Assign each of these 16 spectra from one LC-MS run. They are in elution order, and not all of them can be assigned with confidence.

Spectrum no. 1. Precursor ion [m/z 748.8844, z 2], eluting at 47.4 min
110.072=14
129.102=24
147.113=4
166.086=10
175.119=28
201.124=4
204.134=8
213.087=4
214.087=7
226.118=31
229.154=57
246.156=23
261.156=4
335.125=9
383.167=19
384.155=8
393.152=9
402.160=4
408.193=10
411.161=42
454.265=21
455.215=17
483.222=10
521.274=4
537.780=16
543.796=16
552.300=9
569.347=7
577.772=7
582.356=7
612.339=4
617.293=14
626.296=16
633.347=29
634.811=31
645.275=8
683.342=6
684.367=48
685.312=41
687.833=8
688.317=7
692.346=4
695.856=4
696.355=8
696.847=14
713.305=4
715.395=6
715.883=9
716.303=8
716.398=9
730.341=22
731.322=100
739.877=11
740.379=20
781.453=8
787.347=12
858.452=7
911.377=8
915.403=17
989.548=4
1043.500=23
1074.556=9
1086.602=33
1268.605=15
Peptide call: GSEHPHAAQKPQPL - 0.99
Formula: C65H101N21O20; Mass error: +0.7 ppm; Cleavages seen: 10 of 13; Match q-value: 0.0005
Ions assigned: 229.154 -> y2+, 411.161 -> b4+, 1086.602 -> y10+, 634.811 -> b12++, 633.347 -> internal PHAAQK, 1043.500 -> b10+, 454.265 -> y4+, 740.379 -> precursor-NH3++, 383.167 -> a4+, 915.403 -> b9+, 543.796 -> y10++, 626.296 -> b12-NH3++, 1268.605 -> b12+, 110.072 -> imm. H, 787.347 -> b8+, 739.877 -> precursor-H2O++, 393.152 -> b4-H2O+, 645.275 -> b6+, 716.303 -> b7+, 781.453 -> y7+, 688.317 -> a7+, 582.356 -> y5+, 683.342 -> b13++, 612.339 -> y11++, 989.548 -> y9+

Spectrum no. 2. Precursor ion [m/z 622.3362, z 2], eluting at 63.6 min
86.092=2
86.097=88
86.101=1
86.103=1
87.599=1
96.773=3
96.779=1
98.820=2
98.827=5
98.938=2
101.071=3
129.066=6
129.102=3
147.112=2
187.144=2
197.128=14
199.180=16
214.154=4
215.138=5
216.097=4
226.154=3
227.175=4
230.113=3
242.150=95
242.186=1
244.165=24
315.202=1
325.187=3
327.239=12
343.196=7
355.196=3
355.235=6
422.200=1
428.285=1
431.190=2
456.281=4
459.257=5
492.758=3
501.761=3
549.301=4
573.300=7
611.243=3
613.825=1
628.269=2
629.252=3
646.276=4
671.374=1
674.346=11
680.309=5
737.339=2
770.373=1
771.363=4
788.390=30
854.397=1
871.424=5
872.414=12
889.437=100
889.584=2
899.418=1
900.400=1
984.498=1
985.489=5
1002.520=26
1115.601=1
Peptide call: GALITNTNSQPK - 0.99
Formula: C52H90N16O19; Mass error: +0.8 ppm; Cleavages seen: 9 of 11; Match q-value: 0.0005
Ions assigned: 889.437 -> y8+, 242.150 -> b3+, 86.097 -> imm. L/I, 788.390 -> y7+, 1002.520 -> y9+, 244.165 -> y2+, 199.180 -> internal LI-CO, 197.128 -> internal IT-H2O, 327.239 -> a4+, 872.414 -> y8-NH3+, 674.346 -> y6+, 573.300 -> y5+, 355.235 -> b4+, 129.066 -> b2+, 871.424 -> y8-H2O+, 215.138 -> internal IT, 459.257 -> y4+, 985.489 -> y9-NH3+, 771.363 -> y7-NH3+, 216.097 -> internal TN, 227.175 -> internal LI, 549.301 -> y10-H2O++, 214.154 -> a3+, 456.281 -> b5+, 101.071 -> a2+, 492.758 -> y9-H2O++, 226.154 -> y2-H2O+, 501.761 -> y9++, 355.196 -> y3-NH3+, 129.102 -> y1-H2O+, 431.190 -> internal TNTN, 147.112 -> y1+, 187.144 -> internal IT-CO, 770.373 -> y7-H2O+, 613.825 -> precursor-NH3++, 671.374 -> b7+, 1115.601 -> y10+, 428.285 -> a5+

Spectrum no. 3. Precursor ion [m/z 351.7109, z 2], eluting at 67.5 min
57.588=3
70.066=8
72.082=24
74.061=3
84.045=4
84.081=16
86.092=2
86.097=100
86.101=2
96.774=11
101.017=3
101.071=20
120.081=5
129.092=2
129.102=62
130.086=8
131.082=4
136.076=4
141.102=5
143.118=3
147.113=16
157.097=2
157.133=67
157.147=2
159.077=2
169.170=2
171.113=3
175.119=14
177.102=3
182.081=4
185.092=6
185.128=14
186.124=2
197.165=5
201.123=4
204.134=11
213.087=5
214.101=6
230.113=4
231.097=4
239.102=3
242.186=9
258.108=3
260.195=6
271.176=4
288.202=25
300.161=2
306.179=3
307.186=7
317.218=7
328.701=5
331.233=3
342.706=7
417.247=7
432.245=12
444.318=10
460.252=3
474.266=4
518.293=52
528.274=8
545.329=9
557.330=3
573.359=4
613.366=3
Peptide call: unknown

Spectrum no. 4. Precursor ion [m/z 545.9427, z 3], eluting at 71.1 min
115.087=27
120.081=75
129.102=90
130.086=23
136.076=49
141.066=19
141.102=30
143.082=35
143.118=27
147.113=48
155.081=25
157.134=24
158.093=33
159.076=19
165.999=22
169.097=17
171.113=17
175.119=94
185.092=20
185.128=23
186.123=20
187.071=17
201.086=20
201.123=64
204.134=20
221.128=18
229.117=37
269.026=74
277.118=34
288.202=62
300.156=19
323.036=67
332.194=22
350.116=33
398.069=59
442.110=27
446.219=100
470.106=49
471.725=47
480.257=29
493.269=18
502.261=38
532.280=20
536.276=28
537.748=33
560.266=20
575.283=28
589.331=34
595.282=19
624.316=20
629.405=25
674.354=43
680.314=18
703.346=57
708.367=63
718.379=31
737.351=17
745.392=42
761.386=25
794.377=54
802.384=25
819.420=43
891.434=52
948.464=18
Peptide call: K(cam)PEYVAPGGNAYGQK - 0.40 or (cam)-KPEYVAPGGNAYGQK - 0.30
Positional isomers that this scan does not fully resolve.
Ions assigned under the best match: 446.219 -> y9++, 129.102 -> y1-H2O+, 794.377 -> y8+, 891.434 -> y9+, 136.076 -> imm. Y, 147.113 -> y1+, 674.354 -> b5+, 745.392 -> b6+, 575.283 -> b4+, 130.086 -> y1-NH3+, 332.194 -> y3+, 737.351 -> y7+

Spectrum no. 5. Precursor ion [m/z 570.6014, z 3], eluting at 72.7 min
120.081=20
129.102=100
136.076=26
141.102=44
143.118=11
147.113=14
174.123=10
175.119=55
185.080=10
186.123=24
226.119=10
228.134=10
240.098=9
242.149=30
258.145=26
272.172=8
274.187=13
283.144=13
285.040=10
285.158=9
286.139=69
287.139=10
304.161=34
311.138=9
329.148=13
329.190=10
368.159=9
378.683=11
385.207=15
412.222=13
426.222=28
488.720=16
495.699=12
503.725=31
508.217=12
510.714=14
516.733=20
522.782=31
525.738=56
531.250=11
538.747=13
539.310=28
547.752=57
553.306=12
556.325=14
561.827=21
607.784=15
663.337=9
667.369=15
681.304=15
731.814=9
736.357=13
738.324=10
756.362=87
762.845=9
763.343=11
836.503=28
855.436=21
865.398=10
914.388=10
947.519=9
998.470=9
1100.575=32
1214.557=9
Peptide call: K(cam)YFSESDEQINHR - 0.55 or (cam)-KYFSESDEQINHR - 0.30
Positional isomers that this scan does not fully resolve.
Ions assigned under the best match: 175.119 -> y1+, 539.310 -> y4+, 426.222 -> y3+, 136.076 -> imm. Y, 120.081 -> imm. F, 667.369 -> y5+, 681.304 -> y11++, 607.784 -> y10++, 283.144 -> b4-H2O++, 763.343 -> y12++ iso1, 914.388 -> b7+, 998.470 -> y8+, 1214.557 -> y10+, 762.845 -> y12++

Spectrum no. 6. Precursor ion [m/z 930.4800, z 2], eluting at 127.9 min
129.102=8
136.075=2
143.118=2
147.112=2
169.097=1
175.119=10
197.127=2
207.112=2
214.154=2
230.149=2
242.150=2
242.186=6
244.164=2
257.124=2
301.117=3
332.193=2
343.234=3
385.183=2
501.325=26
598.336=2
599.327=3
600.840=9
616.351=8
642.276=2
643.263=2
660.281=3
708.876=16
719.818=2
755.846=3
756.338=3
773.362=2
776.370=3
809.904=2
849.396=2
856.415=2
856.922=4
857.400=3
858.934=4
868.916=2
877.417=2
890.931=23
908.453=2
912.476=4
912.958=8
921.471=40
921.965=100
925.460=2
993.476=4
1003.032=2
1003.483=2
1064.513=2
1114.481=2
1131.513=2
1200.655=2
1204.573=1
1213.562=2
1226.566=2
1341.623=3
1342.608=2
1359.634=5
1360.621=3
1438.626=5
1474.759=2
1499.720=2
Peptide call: QLSDTDITEQIN(deam)GLRR - 0.99
Formula: C76H130N24O30; Mass error: +3.7 ppm; Cleavages seen: 8 of 15; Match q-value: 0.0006
Ions assigned: 921.965 -> precursor-NH3++, 921.471 -> precursor-H2O++, 501.325 -> y4+, 708.876 -> y12++, 175.119 -> y1+, 600.840 -> y10++, 616.351 -> y5+, 1359.634 -> b12+, 660.281 -> b6+, 756.338 -> b7-NH3+, 599.327 -> y5-NH3+, 1341.623 -> b12-H2O+, 642.276 -> b6-H2O+, 1342.608 -> b12-NH3+, 214.154 -> a2+, 643.263 -> b6-NH3+, 1200.655 -> y10+, 1114.481 -> b10-NH3+, 809.904 -> y14++, 773.362 -> b7+, 242.150 -> b2+, 1131.513 -> b10+

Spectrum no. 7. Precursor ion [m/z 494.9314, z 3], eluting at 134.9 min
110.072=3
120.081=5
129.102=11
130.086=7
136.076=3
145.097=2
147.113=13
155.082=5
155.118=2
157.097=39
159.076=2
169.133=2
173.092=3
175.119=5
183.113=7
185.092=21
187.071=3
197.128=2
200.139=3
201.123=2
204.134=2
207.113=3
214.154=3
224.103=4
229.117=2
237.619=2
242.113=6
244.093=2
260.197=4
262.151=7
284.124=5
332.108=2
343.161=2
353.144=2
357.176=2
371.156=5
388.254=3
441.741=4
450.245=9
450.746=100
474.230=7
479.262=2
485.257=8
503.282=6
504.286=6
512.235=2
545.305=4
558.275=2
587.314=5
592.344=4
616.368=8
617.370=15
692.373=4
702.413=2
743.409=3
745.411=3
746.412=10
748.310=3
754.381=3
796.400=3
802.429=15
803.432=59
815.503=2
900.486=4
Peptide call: HLVELM(ox)GVLPDSR at M+1 - 0.75
Ions assigned: 262.151 -> y2+, 474.230 -> y4+, 175.119 -> y1+, 587.314 -> y5+, 592.344 -> b5+, 796.400 -> b7+, 110.072 -> imm. H, 743.409 -> y7+, 558.275 -> y10-NH3++, 237.619 -> y4++, 479.262 -> b4+

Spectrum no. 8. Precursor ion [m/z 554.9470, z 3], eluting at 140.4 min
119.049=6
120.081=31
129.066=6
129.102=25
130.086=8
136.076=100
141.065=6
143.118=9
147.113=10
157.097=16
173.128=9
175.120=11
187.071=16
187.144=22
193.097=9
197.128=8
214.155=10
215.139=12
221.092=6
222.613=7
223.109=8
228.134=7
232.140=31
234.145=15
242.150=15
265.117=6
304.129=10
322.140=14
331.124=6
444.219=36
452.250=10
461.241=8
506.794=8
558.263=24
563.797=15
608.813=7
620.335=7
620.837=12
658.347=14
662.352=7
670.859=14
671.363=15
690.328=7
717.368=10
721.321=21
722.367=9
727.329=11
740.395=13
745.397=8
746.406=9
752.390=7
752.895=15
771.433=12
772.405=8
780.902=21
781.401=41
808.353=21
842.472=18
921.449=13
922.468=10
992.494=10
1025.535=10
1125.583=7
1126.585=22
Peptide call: QLLQAGELSYNPDGR at M+2 - 0.85
Formula: C71H113N21O25; Cleavages seen: 8 of 14; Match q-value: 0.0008
Ions assigned: 136.076 -> imm. Y, 444.219 -> y4+, 232.140 -> y2+, 558.263 -> y5+, 721.321 -> y6+, 808.353 -> y7+, 242.150 -> b2+, 921.449 -> y8+, 740.395 -> b7+, 175.120 -> y1+, 214.155 -> a2+, 222.613 -> y4++

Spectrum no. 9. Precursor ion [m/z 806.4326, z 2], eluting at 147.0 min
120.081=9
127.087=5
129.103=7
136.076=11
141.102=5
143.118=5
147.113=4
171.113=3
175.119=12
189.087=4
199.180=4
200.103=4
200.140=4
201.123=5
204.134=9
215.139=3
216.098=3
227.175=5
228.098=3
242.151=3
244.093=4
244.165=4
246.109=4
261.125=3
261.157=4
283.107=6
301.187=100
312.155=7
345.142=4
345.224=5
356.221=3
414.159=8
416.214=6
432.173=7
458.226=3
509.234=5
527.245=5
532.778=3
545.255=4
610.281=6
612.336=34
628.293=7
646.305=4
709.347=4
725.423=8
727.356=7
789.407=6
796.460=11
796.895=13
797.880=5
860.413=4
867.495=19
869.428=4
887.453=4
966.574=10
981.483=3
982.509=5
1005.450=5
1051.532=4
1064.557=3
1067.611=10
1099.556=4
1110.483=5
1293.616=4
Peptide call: STGADLTVAALPVDPK(cam) - 0.30 or STGADLTVAALPVD(cam)PK - 0.15
Positional isomers that this scan does not fully resolve.
Ions assigned under the best match: 301.187 -> y2+, 612.336 -> y5+, 867.495 -> y8+, 796.460 -> y7+, 1067.611 -> y10+, 204.134 -> y1+, 725.423 -> y6+, 414.159 -> b5-H2O+, 312.155 -> internal PVD, 432.173 -> b5+, 628.293 -> b7-H2O+, 727.356 -> b8-H2O+, 416.214 -> y3+, 527.245 -> b6-H2O+, 201.123 -> internal TV, 143.118 -> internal VA-CO, 545.255 -> b6+, 345.142 -> internal TGAD, 646.305 -> b7+, 887.453 -> b10+, 189.087 -> b2+, 246.109 -> b3+, 244.093 -> internal GAD, 215.139 -> internal LT, 228.098 -> b3-H2O+, 171.113 -> internal VA, 242.151 -> internal VAA

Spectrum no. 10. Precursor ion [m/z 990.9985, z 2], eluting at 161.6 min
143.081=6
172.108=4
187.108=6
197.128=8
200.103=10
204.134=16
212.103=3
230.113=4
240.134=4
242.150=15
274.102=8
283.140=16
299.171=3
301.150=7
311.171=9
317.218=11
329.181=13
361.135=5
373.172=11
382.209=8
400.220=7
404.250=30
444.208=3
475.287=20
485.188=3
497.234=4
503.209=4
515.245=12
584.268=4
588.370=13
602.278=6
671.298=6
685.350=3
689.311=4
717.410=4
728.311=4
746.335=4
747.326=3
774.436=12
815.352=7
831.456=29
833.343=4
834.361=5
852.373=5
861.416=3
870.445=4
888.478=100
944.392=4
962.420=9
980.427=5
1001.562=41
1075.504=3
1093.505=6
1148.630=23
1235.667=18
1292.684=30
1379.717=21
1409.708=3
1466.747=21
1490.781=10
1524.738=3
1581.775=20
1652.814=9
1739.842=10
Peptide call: unassigned

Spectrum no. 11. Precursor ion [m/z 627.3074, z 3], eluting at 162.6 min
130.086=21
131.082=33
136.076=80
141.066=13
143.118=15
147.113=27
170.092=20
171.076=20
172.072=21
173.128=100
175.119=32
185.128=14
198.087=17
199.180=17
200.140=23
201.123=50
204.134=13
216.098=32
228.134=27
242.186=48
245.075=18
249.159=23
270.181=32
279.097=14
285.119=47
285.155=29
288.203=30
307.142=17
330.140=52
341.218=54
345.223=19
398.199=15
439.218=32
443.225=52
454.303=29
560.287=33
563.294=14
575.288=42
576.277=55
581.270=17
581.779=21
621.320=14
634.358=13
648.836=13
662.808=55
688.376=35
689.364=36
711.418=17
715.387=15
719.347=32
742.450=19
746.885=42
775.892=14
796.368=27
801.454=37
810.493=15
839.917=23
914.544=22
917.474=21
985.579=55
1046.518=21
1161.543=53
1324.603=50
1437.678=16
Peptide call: (cam)-TGNLLYDEDLLHYEK - 0.70
Ions assigned: 136.076 -> imm. Y, 662.808 -> y10++, 576.277 -> y4+, 341.218 -> internal NLL, 1161.543 -> y9+, 330.140 -> b3+, 443.225 -> b4+, 1324.603 -> y10+, 689.364 -> y5+, 131.082 -> a1+, 439.218 -> y3+, 216.098 -> b2+, 719.347 -> y11++, 285.155 -> internal GNL, 147.113 -> y1+, 1046.518 -> y8+, 130.086 -> y1-NH3+, 917.474 -> y7+, 198.087 -> b2-H2O+, 581.270 -> y9++, 1437.678 -> y11+, 775.892 -> y12++

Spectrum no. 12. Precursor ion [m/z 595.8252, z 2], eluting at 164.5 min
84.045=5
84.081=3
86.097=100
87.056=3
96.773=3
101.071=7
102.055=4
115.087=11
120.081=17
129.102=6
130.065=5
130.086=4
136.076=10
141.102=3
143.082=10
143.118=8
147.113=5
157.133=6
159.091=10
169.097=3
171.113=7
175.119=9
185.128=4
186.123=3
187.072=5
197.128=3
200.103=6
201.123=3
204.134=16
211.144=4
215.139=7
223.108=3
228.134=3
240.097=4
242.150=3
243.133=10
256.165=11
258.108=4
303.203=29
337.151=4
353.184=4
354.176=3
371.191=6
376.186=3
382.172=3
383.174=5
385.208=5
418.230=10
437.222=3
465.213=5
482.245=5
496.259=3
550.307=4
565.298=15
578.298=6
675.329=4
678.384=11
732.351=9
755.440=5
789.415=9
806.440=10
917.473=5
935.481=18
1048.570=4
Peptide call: AAIEQLFDVK(cam) - 0.35 or AAIEQLFD(cam)VK - 0.05
Positional isomers that this scan does not fully resolve.
Ions assigned under the best match: 86.097 -> imm. L/I, 303.203 -> y2+, 935.481 -> y7+, 120.081 -> imm. F, 204.134 -> y1+, 565.298 -> y4+, 678.384 -> y5+, 115.087 -> a2+, 256.165 -> b3+, 243.133 -> internal IE, 806.440 -> y6+, 143.082 -> b2+, 418.230 -> y3+, 789.415 -> y6-NH3+, 101.071 -> imm. Q, 215.139 -> internal IE-CO, 371.191 -> internal IEQ, 157.133 -> internal AI-CO, 917.473 -> y7-H2O+, 84.045 -> imm. E-H2O, 385.208 -> b4+, 102.055 -> imm. E, 185.128 -> internal AI, 1048.570 -> y8+, 258.108 -> internal EQ, 353.184 -> internal IEQ-H2O, 240.097 -> internal EQ-H2O, 242.150 -> internal QL, 186.123 -> y1-H2O+, 376.186 -> internal LFD

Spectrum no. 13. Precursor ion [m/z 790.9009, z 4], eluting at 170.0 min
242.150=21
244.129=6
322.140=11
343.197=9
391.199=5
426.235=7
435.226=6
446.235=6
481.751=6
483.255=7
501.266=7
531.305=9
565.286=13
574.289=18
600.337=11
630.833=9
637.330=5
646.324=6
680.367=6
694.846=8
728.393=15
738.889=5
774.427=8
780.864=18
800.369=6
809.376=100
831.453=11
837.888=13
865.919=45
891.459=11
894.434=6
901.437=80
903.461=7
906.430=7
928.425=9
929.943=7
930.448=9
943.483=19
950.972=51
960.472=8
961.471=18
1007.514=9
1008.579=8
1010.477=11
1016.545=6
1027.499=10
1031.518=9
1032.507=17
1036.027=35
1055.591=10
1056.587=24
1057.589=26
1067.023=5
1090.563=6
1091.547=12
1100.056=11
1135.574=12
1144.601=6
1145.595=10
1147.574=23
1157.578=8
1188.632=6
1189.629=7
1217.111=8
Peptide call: (cam)-ALTTGVQYAQGLVALGGDDEQLEKDNNKR - 0.60
Ions assigned: 809.376 -> y14++, 901.437 -> y16++, 950.972 -> y17++, 865.919 -> y15++, 1036.027 -> y19++, 1147.574 -> b11+, 242.150 -> b2+, 780.864 -> y13++, 728.393 -> b7+, 1091.547 -> y20-NH3++, 1135.574 -> y21++, 891.459 -> b8+, 1100.056 -> y20++, 600.337 -> b6+, 1007.514 -> y18++, 531.305 -> y4+, 343.197 -> b3+, 694.846 -> y11++, 1217.111 -> y22++, 774.427 -> y6+, 903.461 -> y7+, 426.235 -> b4-H2O+, 501.266 -> b5+, 483.255 -> b5-H2O+, 1144.601 -> y9+, 1016.545 -> y8+, 244.129 -> internal KD, 1090.563 -> b10+, 800.369 -> y14-H2O++, 646.324 -> y5+, 391.199 -> internal VQY, 637.330 -> y10++

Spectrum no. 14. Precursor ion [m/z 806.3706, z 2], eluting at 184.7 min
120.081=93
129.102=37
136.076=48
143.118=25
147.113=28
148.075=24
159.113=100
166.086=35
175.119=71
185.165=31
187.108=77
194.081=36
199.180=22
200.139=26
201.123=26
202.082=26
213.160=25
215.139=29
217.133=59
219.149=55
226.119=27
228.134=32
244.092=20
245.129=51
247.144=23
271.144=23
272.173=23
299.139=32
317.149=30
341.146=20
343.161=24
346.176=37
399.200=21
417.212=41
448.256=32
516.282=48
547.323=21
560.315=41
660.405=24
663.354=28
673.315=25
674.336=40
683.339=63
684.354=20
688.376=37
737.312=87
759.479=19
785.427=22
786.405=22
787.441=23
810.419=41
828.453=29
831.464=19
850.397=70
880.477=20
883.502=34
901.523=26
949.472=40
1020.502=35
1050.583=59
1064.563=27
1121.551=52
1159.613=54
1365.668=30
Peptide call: SNEDQDIFSQLM(cam)K - 0.40
Ions assigned: 120.081 -> imm. F, 810.419 -> y6+, 129.102 -> y1-H2O+, 1020.502 -> y8-H2O+, 448.256 -> y3+, 663.354 -> y5+, 147.113 -> y1+, 202.082 -> b2+

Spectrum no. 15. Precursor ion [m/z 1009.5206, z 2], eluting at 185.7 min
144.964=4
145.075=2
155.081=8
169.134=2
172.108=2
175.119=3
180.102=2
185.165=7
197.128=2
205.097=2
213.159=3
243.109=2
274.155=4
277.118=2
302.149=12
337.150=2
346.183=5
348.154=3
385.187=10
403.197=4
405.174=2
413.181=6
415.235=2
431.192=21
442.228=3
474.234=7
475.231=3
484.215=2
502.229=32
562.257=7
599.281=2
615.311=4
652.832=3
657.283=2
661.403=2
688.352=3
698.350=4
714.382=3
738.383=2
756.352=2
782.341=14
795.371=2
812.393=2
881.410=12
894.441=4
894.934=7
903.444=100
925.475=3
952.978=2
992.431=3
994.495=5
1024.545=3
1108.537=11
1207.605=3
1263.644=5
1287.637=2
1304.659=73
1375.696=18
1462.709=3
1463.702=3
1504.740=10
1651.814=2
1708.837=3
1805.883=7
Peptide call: unknown

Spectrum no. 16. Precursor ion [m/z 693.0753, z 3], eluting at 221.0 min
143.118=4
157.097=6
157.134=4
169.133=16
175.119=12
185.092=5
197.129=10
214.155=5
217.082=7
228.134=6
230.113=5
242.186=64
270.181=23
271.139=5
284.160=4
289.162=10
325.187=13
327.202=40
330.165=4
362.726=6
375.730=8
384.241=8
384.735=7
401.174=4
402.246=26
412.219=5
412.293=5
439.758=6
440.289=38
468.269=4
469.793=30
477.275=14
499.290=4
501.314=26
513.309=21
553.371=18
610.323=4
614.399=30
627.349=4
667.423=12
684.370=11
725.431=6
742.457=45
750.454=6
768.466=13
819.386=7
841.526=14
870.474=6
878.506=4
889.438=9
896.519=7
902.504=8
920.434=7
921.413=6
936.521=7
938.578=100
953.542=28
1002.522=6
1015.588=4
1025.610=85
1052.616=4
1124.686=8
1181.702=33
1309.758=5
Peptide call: (cam)-VIGLLNTQGVSPVQLVLNR - 0.90
Formula: C92H161N27O27; Mass error: -0.7 ppm; Cleavages seen: 17 of 18; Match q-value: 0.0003
Ions assigned: 938.578 -> y8+, 1025.610 -> y9+, 242.186 -> a2+, 742.457 -> y6+, 327.202 -> b3+, 440.289 -> b4+, 1181.702 -> y11+, 614.399 -> y5+, 469.793 -> y8++, 953.542 -> b9+, 402.246 -> y3+, 501.314 -> y4+, 270.181 -> b2+, 513.309 -> y9++, 553.371 -> b5+, 169.133 -> internal PV-CO, 841.526 -> y7+, 768.466 -> b7+, 325.187 -> internal PVQ, 175.119 -> y1+, 289.162 -> y2+, 197.129 -> internal PV, 1124.686 -> y10+, 936.521 -> b9-NH3+, 896.519 -> b8+, 228.134 -> internal LN, 750.454 -> b7-H2O+, 725.431 -> y6-NH3+, 157.097 -> b1+, 412.293 -> a4+, 230.113 -> internal TQ, 412.219 -> internal SPVQ, 185.092 -> internal SP, 1309.758 -> y12+, 284.160 -> internal VSP, 1052.616 -> b10+, 878.506 -> b8-H2O+

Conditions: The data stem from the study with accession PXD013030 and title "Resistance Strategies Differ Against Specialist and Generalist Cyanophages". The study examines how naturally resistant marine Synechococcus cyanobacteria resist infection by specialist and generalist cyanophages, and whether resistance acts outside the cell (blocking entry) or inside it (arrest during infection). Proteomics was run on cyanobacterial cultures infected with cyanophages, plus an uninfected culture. The sample: organism: Synechococcus; treatment: cyanophage infection. Protein cleavage by trypsin. Setup: Q Exactive, HCD.